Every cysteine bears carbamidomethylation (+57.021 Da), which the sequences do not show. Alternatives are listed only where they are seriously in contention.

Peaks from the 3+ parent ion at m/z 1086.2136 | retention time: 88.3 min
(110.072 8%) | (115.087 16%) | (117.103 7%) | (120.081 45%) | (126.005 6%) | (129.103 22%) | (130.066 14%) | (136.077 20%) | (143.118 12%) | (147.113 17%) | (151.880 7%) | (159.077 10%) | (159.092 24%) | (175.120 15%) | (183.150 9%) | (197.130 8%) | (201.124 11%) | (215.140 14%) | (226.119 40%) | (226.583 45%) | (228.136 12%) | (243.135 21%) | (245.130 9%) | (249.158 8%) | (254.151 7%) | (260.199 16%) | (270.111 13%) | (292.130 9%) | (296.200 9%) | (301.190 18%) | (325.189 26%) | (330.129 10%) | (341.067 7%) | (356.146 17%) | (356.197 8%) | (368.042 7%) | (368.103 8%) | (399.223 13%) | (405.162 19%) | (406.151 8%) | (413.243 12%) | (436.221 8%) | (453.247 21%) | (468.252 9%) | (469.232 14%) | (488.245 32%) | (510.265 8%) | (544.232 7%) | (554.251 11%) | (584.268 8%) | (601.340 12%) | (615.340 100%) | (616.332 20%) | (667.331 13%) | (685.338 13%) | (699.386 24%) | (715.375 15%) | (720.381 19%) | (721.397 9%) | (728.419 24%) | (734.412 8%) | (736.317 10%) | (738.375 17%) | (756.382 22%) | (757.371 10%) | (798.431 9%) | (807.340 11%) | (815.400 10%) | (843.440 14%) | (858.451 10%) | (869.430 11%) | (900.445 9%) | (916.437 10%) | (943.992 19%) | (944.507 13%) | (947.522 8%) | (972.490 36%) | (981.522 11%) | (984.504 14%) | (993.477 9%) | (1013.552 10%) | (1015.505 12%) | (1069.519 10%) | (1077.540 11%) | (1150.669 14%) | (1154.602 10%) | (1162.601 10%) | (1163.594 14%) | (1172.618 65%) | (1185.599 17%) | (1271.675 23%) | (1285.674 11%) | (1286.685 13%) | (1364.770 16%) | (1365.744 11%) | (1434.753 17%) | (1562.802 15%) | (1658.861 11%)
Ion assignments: 615.34 (y5); 1172.62 (y10); 972.49 (y8); 325.19 (internal PQV); 728.42 (y6); 1271.68 (y11); 129.10 (y1-H2O); 756.38 (b7); 453.25 (internal PQVQ); 243.14 (b2); 136.08 (imm Y); 943.99 (y16^2); 147.11 (y1); 1434.75 (y12); 738.38 (b7-H2O); 1185.60 (b11); 356.15 (internal PEE); 260.20 (y2); 1562.80 (y13); 469.23 (internal IPEE); 843.44 (y7); 215.14 (a2); 685.34 (b6); 667.33 (b6-H2O); 554.25 (b5-H2O); 1077.54 (y19-NH3^2); 1154.60 (y10-H2O); 330.13 (internal VDD); 356.20 (y6-NH3^2)
What it could be:
1. ELVDDLAMQAVANPQVQYVSIEDIPEEIK (0.99)
Modified residues: none | Monoisotopic mass: 3255.6221 Da | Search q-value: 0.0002 | Residues the ladder does not order: E1-L2, V3-L6, M8-V11, A12-N13, P14-V16, S20-I21, P25-E27

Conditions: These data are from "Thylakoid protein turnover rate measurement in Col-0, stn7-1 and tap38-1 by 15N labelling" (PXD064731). Species of origin: Arabidopsis thaliana. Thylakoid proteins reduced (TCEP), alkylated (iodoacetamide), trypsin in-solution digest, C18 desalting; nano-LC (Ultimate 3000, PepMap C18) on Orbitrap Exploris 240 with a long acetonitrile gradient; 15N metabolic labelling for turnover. Recorded for this sample: strain: Col-0; genotype: wild type; treatment: 15N metabolic labelling. Cleaved with trypsin. Run on Orbitrap Exploris 240, fragmented with HCD.